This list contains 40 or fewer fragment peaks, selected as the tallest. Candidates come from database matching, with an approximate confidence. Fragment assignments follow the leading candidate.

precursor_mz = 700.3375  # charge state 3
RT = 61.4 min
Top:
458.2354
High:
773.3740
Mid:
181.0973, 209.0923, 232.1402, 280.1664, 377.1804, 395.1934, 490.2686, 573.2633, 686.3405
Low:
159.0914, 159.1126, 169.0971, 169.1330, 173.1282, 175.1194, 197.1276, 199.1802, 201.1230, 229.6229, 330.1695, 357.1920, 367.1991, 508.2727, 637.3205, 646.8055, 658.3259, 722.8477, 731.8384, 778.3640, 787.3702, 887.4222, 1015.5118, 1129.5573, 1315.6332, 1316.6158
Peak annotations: y1 at 175.1194 | y2 at 232.1402 | y3²⁺ at 181.0973 | y4 at 458.2354 | y4²⁺ at 229.6229 | y5 at 573.2633 | y6 at 686.3405 | y7 at 773.3740 | y8 at 1015.5118 | y9 at 1129.5573 | y10 at 1315.6332 | y10²⁺ at 658.3259 | y11²⁺ at 722.8477 | y12²⁺ at 787.3702 | y14²⁺ at 887.4222 | y12-H2O²⁺ at 778.3640 | b2-H2O at 209.0923 | b4-H2O at 395.1934 | b5-H2O at 508.2727 | b6-H2O at 637.3205 | internal PV-CO at 169.1330 | internal SL-CO at 173.1282 | internal PV at 197.1276 | internal SL at 201.1230 | Imm-W at 159.0914
Sequences that fit:
#1 EPVSLEEWNK(gg)SLDPEGR (0.99)
Modifications: a diglycine remnant of ubiquitin on K10; Bond coverage: 13 of 16; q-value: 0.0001; Measured neutral mass: 2097.991 Da; Order not shown by the fragments: E1-V3, S4-L5

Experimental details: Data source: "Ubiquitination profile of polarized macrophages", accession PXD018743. Source organism: Mus musculus. Digestion of the proteins employed trypsin. Fragment spectra were generated by HCD and measured on Q Exactive.